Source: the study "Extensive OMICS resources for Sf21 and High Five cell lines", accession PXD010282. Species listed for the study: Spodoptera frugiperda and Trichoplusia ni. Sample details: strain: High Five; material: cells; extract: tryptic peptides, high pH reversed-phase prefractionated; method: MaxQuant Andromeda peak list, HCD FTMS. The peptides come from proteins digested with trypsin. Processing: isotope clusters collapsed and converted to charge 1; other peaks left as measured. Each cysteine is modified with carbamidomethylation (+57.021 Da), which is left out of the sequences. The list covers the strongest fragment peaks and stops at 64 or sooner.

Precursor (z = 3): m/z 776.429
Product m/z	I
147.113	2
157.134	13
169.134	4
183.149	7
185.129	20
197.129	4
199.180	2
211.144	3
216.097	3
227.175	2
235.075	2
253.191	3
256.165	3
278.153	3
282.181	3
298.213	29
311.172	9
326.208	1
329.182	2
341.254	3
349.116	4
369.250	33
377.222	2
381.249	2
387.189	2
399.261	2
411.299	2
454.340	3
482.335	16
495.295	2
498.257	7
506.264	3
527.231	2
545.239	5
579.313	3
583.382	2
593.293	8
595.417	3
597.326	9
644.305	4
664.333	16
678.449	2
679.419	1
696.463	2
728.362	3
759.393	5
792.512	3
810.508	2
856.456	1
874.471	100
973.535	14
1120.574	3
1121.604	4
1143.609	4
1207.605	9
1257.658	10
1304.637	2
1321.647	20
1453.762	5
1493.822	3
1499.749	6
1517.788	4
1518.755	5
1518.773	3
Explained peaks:
- 147.11: y1 +K
- 278.15: y2 +M
- 377.22: y3 +V
- 506.26: y4 +E
- 593.29: y5 +S
- 664.33: y6 +A
- 874.47: y8 +PI
- 973.54: y9 +V
- 1120.57: y10 +M[Oxidation]
- 1207.61: y11 +S
- 1321.65: y12 +N
- 759.39: y14^2 +PV
- 185.13: b2 +AI
- 298.21: b3 +I
- 369.25: b4 +A
- 482.34: b5 +I
- 595.42: b6 +I
- 696.46: b7 +T
- 810.51: b8 +N
- 856.46: y8-H2O
- 1143.61: y11-CH4SO
- 1257.66: y12-CH4SO
- 1453.76: y14-CH4SO
- 1499.75: y14-H2O
- 678.45: b7-H2O
- 157.13: a2
- 341.25: a4
- 454.34: a5
- 169.13: int(PV-CO)
- 183.15: int(PI-CO)
- 197.13: int(PV)
- 199.18: int(II-CO)
- 211.14: int(PI)
- 216.10: int(TN)
- 227.18: int(II)
- 235.08: int(SM[Oxidation])
- 282.18: int(PIA)
- 311.17: int(NPV)
- 329.18: int(ITN)
- 349.12: int(NSM[Oxidation])
- 381.25: int(VPIA)
- 387.19: int(ASEV)
- 399.26: int(AIIT)
- 411.30: int(IIAI)
- 498.26: int(PIASE)
- 545.24: int(PVNSM[Oxidation])
- 597.33: int(PIASEV)
- 644.31: int(PVNSM[Oxidation]V)
Candidates:
- AIIAIITNPVNSM[Oxidation]VPIASEVMK	confident
Modified residues: oxidation on M13 | Elemental formula: C103H179N25O31S2 | Calculated mass: 2326.2640 Da | Intensity explained: 90% | Backbone bonds with an ion: 18 of 21 | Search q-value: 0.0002 | From protein: Malate dehydrogenase (LOC113495992, A0A7E5VRR1) | Residues: 140-161